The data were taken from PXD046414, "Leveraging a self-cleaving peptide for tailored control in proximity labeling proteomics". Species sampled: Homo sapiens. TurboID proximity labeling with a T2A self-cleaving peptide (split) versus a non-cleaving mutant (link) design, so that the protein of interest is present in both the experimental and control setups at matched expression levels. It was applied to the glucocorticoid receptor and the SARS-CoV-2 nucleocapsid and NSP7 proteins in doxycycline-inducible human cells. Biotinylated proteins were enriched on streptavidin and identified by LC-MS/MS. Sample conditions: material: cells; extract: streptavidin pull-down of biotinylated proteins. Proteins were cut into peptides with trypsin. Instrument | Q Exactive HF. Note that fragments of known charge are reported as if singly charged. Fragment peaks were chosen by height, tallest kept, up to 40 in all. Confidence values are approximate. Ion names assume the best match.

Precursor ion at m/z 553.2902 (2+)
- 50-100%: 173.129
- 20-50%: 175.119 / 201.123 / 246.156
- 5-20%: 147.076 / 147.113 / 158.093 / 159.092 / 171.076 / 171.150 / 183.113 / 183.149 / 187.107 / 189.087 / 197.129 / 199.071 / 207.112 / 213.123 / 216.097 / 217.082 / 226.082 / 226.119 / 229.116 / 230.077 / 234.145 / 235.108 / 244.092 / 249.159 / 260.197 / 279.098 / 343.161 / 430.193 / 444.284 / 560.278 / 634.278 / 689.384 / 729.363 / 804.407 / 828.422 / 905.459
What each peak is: 147.113 y1, 260.197 y2, 689.384 y6, 804.407 y7, 905.459 y8, 201.123 b2, 183.113 b2-H2O, 173.129 a2, 189.087 int(TD-CO), 199.071 int(TD-H2O), 217.082 int(TD), 229.116 int(DI), 230.077 int(ND), 343.161 int(LND), 430.193 int(DSLN)
Peptide: SLTDSLNDIK [confident]
Modified residues: none; Monoisotopic mass: 1104.5663 Da; Precursor error: -0.4 ppm; Matched intensity: 52%; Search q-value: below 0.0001; Protein match: Protein lin-9 homolog (LIN9, Q5TKA1); Protein's organism: Homo sapiens; Stretches of unproven order: S1-L2, S5-D8